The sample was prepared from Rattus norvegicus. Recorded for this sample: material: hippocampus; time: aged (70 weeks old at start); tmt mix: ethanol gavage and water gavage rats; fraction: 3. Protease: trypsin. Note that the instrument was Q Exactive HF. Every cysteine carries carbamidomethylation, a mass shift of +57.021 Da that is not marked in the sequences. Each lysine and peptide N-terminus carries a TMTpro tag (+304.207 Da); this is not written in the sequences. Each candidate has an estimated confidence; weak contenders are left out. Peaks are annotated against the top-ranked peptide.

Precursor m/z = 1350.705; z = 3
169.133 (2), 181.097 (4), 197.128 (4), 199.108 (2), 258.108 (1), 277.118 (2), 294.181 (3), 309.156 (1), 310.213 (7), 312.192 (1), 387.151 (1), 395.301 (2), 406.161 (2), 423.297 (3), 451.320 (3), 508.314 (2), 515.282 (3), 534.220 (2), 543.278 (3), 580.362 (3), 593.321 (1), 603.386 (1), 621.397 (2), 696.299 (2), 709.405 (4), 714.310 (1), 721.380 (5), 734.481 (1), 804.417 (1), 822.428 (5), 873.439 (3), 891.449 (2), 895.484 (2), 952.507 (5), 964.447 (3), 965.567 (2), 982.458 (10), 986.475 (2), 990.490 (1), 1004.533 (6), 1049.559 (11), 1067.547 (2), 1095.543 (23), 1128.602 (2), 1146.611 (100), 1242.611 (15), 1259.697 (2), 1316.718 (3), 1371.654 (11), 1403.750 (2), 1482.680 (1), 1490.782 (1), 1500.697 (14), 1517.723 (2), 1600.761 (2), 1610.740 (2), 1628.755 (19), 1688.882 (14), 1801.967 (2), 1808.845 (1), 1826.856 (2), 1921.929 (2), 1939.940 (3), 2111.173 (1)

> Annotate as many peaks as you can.
451.320 = y1, 580.362 = y2, 709.405 = y3, 895.484 = y4, 952.507 = y5, 1049.559 = y6, 1146.611 = y7, 1259.697 = y8, 1316.718 = y9, 1403.750 = y10, 1490.782 = y11, 1688.882 = y13, 1801.967 = y14, 2111.173 = y17, 593.321 = b4, 721.380 = b5, 822.428 = b6, 982.458 = b7, 1095.543 = b8, 1242.611 = b9, 1371.654 = b10, 1500.697 = b11, 1628.755 = b12, 1826.856 = b14, 1939.940 = b15, 1128.602 = y7-H2O, 804.417 = b6-H2O, 964.447 = b7-H2O, 1482.680 = b11-H2O, 1610.740 = b12-H2O, 1808.845 = b14-H2O, 1921.929 = b15-H2O, 1067.547 = a8, 1600.761 = a12, 169.133 = int(PV-CO), 181.097 = int(PT-H2O), 197.128 = int(PV), 199.108 = int(PT), 258.108 = int(EQ), 277.118 = int(FE), 294.181 = int(PTL-H2O), 310.213 = int(LPV), 312.192 = int(PTL), 387.151 = int(EEQ), 406.161 = int(FEE), 423.297 = int(LPVL), 508.314 = int(PTLPV), 534.220 = int(FEEQ), 543.278 = int(PTSSGL), 621.397 = int(PTLPVL), 696.299 = int(PPGWEE)

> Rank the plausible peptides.
GGSSQTCIFEEQPTLPVLLPTSSGLPPGWEEK [0.99]

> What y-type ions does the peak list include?
y1, y2, y3, y4, y5, y6, y7, y8, y9, y10, y11, y13, y14 and y17.

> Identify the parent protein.
E3 ubiquitin-protein ligase NEDD4 (Nedd4, Q62940), residues 380 to 411 (shared; other genes: 1).